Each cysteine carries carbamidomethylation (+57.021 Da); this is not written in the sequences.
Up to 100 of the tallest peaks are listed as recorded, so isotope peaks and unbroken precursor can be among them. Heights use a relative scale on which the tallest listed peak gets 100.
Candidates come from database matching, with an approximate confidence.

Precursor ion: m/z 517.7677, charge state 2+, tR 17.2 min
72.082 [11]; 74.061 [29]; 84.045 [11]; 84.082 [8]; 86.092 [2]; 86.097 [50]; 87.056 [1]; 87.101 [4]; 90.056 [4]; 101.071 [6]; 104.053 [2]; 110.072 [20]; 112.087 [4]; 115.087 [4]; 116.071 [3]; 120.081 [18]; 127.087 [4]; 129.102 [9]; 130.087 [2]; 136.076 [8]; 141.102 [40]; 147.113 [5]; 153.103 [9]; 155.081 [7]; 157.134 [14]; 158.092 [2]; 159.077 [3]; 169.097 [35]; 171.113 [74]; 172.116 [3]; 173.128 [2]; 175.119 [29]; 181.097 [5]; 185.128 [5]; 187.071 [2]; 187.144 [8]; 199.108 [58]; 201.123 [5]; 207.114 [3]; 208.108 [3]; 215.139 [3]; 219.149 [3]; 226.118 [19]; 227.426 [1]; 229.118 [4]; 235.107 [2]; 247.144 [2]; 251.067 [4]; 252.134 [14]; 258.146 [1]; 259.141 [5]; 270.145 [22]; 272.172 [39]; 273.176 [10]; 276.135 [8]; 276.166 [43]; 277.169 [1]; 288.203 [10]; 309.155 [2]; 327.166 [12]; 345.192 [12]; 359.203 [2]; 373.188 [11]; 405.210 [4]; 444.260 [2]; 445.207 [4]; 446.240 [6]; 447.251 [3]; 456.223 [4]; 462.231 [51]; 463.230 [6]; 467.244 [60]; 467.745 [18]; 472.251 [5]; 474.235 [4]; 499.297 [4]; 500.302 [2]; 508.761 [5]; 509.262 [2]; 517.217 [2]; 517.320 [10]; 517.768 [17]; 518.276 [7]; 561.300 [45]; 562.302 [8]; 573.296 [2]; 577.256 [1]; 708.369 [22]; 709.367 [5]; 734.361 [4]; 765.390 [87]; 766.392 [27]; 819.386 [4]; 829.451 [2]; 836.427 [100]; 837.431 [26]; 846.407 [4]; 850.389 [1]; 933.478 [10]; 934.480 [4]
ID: TPAGFVGETR - almost certain, 99%
Error: +1.5 ppm
Matched intensity: 75%
Backbone bonds with an ion: 9 of 9
From protein: Lipoprotein (MXAN_5739, Q1D0E7)
Residues: 106-115
Order not shown by the fragments: none
Identified fragments: y1 +R at 175.119, y2 +T at 276.166, y3 +E at 405.210, y4 +G at 462.231, y5 +V at 561.300, y6 +F at 708.369, y7 +G at 765.390, y8 +A at 836.427, y9 +P at 933.478, y9^2+ at 467.244, b2 +TP at 199.108, b3 +A at 270.145, b4 +G at 327.166, b5 +F at 474.235, y1-17 at 158.092, y2-17 at 259.141, y4-17 at 445.207, b2-18 at 181.097, b3-18 at 252.134, b4-18 at 309.155, b5-18 at 456.223, a1 at 74.061, a2 at 171.113, a5 at 446.240, parent-18^2+ at 508.761, parent^2+ at 517.768, int. PA-28 at 141.102, int. GE-28 at 159.077, int. PA at 169.097, int. GE at 187.071, int. FV-28 at 219.149, int. PAG at 226.118, int. FV at 247.144, int. AGF at 276.135, int. PAGF at 373.188, V immonium at 72.082, E-18 immonium at 84.045, R-17 immonium at 112.087, F immonium at 120.081, a2 13C at 172.116, y2 13C at 277.169, y4 13C at 463.230, y9^2+ 13C at 467.745, parent-18^2+ 13C at 509.262, y5 13C at 562.302, y6 13C at 709.367, y7 13C at 766.392, y8 13C at 837.431, y9 13C at 934.480

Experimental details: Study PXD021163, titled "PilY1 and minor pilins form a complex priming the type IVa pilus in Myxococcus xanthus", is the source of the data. The sample was taken from Myxococcus xanthus DK 1622. The sample: strain: DK1622 derivative. The enzyme used for digestion was trypsin. Tandem mass spectra were obtained on Q Exactive.